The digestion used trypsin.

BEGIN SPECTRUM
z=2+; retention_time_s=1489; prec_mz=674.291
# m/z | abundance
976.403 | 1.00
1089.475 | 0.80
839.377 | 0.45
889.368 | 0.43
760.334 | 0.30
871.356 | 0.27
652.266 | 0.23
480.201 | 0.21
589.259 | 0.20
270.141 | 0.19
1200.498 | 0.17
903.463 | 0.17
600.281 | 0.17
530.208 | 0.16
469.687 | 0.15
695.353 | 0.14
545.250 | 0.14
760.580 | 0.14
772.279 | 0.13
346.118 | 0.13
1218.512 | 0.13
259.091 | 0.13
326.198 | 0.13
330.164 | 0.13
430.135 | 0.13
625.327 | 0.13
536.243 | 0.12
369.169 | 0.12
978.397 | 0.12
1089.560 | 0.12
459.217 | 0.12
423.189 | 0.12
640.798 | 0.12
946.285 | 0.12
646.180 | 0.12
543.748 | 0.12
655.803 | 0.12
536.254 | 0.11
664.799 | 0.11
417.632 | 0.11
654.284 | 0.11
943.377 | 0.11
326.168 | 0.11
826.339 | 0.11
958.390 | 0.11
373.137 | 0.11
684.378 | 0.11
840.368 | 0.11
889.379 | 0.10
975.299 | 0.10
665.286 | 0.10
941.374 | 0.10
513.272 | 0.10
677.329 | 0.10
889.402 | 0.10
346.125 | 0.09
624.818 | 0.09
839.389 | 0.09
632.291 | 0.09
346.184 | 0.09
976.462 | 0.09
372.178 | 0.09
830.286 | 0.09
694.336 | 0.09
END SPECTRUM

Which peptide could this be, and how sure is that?
- EELSEEGY[Phospho]LAK 0.99

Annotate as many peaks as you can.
[(259.091, "b2"), (330.164, "int. ELS"), (346.125, "int. SEE"), (372.178, "b3"), (459.217, "b4"), (480.201, "y8-NH3++"), (536.243, "y9-H2O++"), (545.250, "y9++"), (665.286, "parent-H2O++"), (760.334, "y6"), (871.356, "y7-H2O"), (889.368, "y7"), (958.390, "y8-H2O"), (976.403, "y8"), (1089.475, "y9"), (1200.498, "y10-H2O"), (1218.512, "y10")]

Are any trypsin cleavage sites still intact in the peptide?
No site was missed.